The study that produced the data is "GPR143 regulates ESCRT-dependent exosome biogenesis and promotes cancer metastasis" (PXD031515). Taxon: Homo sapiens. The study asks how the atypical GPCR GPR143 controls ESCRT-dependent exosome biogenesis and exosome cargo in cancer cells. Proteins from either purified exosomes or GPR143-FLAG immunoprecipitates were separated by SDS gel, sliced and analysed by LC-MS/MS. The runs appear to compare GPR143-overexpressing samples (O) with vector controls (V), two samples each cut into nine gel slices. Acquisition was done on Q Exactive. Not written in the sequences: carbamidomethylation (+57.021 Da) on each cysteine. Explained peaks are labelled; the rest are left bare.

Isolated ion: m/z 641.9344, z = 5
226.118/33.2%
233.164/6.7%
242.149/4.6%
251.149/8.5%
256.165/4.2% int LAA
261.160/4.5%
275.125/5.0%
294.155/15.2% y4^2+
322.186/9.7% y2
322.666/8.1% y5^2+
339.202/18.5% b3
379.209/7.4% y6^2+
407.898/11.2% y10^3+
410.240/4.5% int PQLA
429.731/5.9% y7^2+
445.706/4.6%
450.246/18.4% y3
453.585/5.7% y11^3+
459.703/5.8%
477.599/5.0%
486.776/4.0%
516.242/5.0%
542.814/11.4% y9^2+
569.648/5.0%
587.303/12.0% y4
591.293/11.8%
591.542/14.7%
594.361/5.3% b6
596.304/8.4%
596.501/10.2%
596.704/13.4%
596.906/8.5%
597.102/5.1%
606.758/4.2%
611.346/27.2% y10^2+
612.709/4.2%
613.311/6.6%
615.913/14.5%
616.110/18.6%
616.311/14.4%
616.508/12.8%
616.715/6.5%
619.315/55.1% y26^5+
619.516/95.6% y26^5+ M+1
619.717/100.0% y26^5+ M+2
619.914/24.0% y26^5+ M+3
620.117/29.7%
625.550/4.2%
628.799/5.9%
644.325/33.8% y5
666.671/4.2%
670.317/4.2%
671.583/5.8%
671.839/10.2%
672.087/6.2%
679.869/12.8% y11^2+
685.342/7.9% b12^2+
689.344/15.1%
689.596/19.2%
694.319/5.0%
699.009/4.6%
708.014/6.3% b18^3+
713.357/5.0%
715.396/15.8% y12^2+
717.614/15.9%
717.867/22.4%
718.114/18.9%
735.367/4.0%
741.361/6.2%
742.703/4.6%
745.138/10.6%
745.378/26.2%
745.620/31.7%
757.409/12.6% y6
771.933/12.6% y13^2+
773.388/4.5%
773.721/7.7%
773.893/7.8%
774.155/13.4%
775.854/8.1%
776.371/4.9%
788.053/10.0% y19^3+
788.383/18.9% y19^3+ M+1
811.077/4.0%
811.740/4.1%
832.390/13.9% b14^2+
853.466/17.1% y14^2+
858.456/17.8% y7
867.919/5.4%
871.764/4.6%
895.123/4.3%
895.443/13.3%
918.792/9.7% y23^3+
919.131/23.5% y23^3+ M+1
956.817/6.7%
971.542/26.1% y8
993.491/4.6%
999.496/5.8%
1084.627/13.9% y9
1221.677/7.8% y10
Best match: LPQLAAIHHNNCMYIAHHLLTLGHQFR
Confidence: 0.99
Modified residues: only the fixed ones | Molecular formula: C144H221N45O35S2 | Calculated mass: 3204.6338 Da | Precursor mass error: +0.6 ppm | Intensity explained: 54% | Source protein: Centromere/kinetochore protein zw10 homolog (ZW10, O43264) | Measured neutral mass: 3204.636 Da